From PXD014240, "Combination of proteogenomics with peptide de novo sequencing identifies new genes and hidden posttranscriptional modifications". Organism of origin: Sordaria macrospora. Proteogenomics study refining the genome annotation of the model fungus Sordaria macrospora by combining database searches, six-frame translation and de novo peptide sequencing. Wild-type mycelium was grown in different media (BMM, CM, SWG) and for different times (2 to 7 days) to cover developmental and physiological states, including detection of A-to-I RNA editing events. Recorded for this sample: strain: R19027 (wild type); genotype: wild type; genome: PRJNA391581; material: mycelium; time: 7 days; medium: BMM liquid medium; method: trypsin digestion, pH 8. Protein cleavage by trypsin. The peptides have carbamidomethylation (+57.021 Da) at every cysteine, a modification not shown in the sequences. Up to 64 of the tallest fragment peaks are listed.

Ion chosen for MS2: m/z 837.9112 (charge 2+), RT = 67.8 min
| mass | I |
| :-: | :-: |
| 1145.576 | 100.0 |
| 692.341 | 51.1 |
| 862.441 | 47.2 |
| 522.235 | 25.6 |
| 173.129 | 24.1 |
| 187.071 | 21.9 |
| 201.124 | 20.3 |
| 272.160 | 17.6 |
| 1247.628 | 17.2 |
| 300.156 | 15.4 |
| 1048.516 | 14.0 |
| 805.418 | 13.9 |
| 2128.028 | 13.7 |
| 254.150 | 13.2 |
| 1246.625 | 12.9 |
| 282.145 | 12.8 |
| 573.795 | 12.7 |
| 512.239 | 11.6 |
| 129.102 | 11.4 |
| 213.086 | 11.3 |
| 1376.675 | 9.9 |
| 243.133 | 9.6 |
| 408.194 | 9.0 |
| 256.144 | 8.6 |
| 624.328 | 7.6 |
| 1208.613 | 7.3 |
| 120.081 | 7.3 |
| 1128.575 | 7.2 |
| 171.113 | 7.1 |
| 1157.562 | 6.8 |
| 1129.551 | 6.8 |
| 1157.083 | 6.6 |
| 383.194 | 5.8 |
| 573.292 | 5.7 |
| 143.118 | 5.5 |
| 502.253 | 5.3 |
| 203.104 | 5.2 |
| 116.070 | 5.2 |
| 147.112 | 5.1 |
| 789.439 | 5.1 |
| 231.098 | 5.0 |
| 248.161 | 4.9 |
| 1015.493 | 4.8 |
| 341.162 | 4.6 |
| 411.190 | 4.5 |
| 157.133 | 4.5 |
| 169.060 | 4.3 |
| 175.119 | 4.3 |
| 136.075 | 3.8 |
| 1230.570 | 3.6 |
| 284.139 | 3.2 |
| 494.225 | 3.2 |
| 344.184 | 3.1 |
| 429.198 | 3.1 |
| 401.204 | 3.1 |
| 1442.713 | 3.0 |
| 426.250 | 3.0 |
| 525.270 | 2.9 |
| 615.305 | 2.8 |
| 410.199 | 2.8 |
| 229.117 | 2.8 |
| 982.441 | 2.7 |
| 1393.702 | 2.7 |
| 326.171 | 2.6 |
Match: EGLETPWGIGINCTK
Match probability: 0.99
Competing matches: -
Monoisotopic mass: 1673.8083 Da | Share of listed intensity explained: 70% | Bonds covered: 12 of 14 | From protein: Hcy-binding domain-containing protein (SMACR_01479, A0A8S8ZT91) | Measured neutral mass: 1673.808 Da | Order not fixed by the main ion series: E1-G2, G10-I11
Assigned peaks: {"y1": 147.112, "y2": 248.161, "y3": 408.194, "y4": 522.235, "y6": 692.341, "y7": 805.418, "y8": 862.441, "y9": 1048.516, "y10": 1145.576, "y10++": 573.292, "y11": 1246.625, "b2": 187.071, "b3": 300.156, "b4": 429.198, "y1-H2O": 129.102, "y11-NH3++": 615.305, "b2-H2O": 169.060, "b3-H2O": 282.145, "b4-H2O": 411.190, "b5-H2O": 512.239, "a3": 272.160, "a4": 401.204, "internal-GL-CO": 143.118, "internal-GL": 171.113, "internal-ET-CO": 203.104, "internal-ET-H2O": 213.086, "internal-ET": 231.098, "internal-LE": 243.133, "internal-PW-CO": 256.144, "internal-PW": 284.139, "internal-LET-H2O": 326.171, "internal-PWG": 341.162, "internal-LET": 344.184, "y11 iso1": 1247.628}